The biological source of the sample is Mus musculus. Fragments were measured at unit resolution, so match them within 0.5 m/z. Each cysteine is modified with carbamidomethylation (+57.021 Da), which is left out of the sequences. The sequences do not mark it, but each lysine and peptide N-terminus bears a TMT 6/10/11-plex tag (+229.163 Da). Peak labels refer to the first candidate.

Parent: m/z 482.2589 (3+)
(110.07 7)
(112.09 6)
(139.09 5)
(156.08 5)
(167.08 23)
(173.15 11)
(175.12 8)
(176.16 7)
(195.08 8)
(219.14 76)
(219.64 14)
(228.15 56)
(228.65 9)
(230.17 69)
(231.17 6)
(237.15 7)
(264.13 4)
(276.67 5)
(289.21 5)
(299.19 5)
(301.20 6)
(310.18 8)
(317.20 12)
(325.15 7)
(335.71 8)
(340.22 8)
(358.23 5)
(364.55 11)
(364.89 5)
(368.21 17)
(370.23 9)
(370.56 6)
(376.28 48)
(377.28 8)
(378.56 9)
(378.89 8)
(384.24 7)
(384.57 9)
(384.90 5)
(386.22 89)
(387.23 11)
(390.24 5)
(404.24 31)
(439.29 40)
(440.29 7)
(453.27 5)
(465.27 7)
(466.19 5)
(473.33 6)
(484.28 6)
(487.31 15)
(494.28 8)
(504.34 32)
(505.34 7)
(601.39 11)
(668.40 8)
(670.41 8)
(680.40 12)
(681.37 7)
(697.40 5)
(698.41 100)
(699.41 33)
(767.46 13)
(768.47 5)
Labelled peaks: y(1) +K at 376.28, y(2) +Q at 504.34, b(1) +R at 386.22, y(2)-NH3 at 487.31, b(2)-H2O at 465.27, b(4)-H2O++ at 378.89, y(1) isotope at 377.28, b(1) isotope at 387.23, y(2) isotope at 505.34
Suggested sequence: RPQYS(+79.97)QK
Probability correct: 75%
Other contenders: RPQY(+79.97)SQK (confidence 15%)
These differ only in where the modification sits.
Protein's organism: Mus musculus; Observed mass: 1443.755 Da